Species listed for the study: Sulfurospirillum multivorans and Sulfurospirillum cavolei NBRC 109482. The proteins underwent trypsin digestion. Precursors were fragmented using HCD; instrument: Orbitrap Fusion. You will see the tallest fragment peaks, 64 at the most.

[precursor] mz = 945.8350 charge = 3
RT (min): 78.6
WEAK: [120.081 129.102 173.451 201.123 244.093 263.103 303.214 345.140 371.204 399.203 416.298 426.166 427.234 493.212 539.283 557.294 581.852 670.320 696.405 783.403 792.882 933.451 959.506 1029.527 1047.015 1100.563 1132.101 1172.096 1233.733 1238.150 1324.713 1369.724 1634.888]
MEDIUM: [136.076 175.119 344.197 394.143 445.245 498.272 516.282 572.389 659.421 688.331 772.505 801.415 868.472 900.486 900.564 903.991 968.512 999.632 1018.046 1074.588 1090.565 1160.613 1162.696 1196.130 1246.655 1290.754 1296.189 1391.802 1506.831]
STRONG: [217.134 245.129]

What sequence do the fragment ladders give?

Precursor m/z 945.8350 at 3+ works out to 2834.483 Da neutral mass.

y ions: C-terminus first, starting mass water plus a proton (19.018):
y1 175.119: +156.101 = R
y2 303.214: +128.095 = K
y3 416.298: +113.084 = L/I
y(n) 572.389: +156.091 = tentatively R, or G + V, order unknown
y(n) 659.421: +87.032 = S
y(n) 772.505: +113.084 = L/I
y(n) 900.564: +128.059 = Q
y(n) 999.632: +99.068 = V
y(n) 1162.696: +163.064 = Y
y(n) 1233.733: +71.037 = A
y(n) 1290.754: +57.021 = G
y(n) 1391.802: +101.048 = T
y(n) 1506.831: +115.029 = D
y(n) 1634.888: +128.057 = Q
MH+ - last y ion: 1200.60 = an unresolved gap

Start at 1.007 (a proton) and follow the b series from the N-terminus:
b2 245.129: +244.122 = tentatively F + P, or L/I + M, order unknown
b3 344.197: +99.068 = V
b4 445.245: +101.048 = T
b5 516.282: +71.037 = A
b7 688.331: +172.049 = tentatively D + G, order unknown
b8 801.415: +113.084 = L/I
b9 900.486: +99.071 = V
b10 1029.527: +129.041 = E
b11 1100.563: +71.036 = A

b 1100.563 plus y 1634.888 differs from the neutral mass plus two protons by 101.05 = T

So far the sequence reads [gap 244.122]VTA[gap 172.049]LVEATQDTGAYVQLS[gap 156.091]LKR, with masses in place of the unread parts. Leu and Ile weigh the same, so both are written L.

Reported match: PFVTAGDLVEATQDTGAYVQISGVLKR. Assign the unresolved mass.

Gap 244.122 -> PF (244.121)
Gap 172.049 -> GD (172.048)
Gap 156.091 -> GV (156.090)
Peptide mass: 2834.481 Da (calculated).

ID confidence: confident, 99%
Interpreted peaks: 120.081 = immonium F, 136.076 = immonium Y, 175.119 = y1, 201.123 = int(VT), 217.134 = a2, 244.093 = int(QD), 245.129 = b2, 303.214 = y2, 344.197 = b3, 345.140 = int(TQD), 416.298 = y3, 427.234 = b4-H2O, 445.245 = b4, 498.272 = b5-H2O, 516.282 = b5, 572.389 = y5, 581.852 = y10^2, 659.421 = y6, 670.320 = b7-H2O, 688.331 = b7, 696.405 = y13^2, 772.505 = y7, 783.403 = b8-H2O, 801.415 = b8, 868.472 = y16^2, 900.486 = b9, 900.564 = y8, 903.991 = y17^2, 959.506 = y18-H2O^2, 968.512 = y18^2, 999.632 = y9, 1018.046 = y19^2, 1029.527 = b10, 1074.588 = y20^2, 1100.563 = b11, 1132.101 = y21^2, 1160.613 = y22^2, 1162.696 = y10, 1196.130 = y23^2, 1233.733 = y11, 1238.150 = y24-NH3^2, 1246.655 = y24^2, 1290.754 = y12, 1296.189 = y25^2, 1369.724 = y26^2, 1391.802 = y13, 1506.831 = y14, 1634.888 = y15